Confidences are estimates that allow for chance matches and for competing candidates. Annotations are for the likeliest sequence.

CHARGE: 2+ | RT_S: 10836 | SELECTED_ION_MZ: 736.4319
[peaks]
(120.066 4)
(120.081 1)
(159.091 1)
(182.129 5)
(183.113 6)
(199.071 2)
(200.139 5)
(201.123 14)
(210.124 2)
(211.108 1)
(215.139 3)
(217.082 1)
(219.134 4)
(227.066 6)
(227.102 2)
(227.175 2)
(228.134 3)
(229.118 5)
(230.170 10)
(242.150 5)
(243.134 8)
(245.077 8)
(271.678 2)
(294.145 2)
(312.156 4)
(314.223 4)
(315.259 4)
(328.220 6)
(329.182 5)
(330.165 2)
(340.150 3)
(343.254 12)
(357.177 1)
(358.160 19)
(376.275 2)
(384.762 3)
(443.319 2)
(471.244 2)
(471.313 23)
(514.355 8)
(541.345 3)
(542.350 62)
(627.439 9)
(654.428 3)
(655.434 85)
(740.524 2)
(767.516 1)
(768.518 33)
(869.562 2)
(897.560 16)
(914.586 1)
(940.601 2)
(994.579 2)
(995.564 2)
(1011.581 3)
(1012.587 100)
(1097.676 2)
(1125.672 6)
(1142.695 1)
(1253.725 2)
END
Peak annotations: 120.07 = y1+ +T, 219.13 = y2+ +V, 343.25 = b1+ +(tmt)-L, 471.31 = b2+ +Q, 542.35 = b3+ +A, 655.43 = b4+ +I, 768.52 = b5+ +L, 897.56 = b6+ +E, 1012.59 = b7+ +D, 1125.67 = b8+ +I, 1253.73 = b9+ +Q, 201.12 = y2-H2O+, 329.18 = y3-H2O+, 330.17 = y3-NH3+, 994.58 = b7-H2O+, 995.56 = b7-NH3+, 315.26 = a1+, 443.32 = a2+, 514.36 = a3+, 627.44 = a4+, 740.52 = a5+, 869.56 = a6+, 1097.68 = a8+, 200.14 = int(QV-CO), 215.14 = int(LE-CO), 217.08 = int(ED-CO), 227.07 = int(ED-H2O), 227.18 = int(IL), 228.13 = int(QV), 229.12 = int(DI), 242.15 = int(IQ), 243.13 = int(LE), 245.08 = int(ED), 340.15 = int(LED-H2O), 357.18 = int(DIQ), 358.16 = int(LED), 471.24 = int(ILED), 230.17 = cleaved tag
Top hit: (tmt)-LQAILEDIQVT, 99%
Chemical formula: C63[13C]4H115N14[15N]O21
Monoisotopic mass: 1470.8496 Da
Share of listed intensity explained: 90%
Bonds covered: 10 of 10
Protein: Bifunctional glutamate/proline--tRNA ligase (EPRS1, P07814)
Precursor neutral mass: 1470.849 Da

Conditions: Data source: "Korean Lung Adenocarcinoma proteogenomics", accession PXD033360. The sample was obtained from Homo sapiens. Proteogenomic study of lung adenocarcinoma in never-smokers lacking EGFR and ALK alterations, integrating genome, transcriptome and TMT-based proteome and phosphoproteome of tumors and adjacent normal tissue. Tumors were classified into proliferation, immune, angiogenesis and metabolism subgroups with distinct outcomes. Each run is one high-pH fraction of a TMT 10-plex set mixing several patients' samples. Sample conditions: material: lung tissue; clinical group: never-smoker lung adenocarcinoma without EGFR or ALK alteration; extract: tryptic peptides, high-pH reversed-phase fraction, global proteome; fraction: 2. The sample was digested using trypsin. Acquisition details: instrument Q Exactive, fragmentation HCD.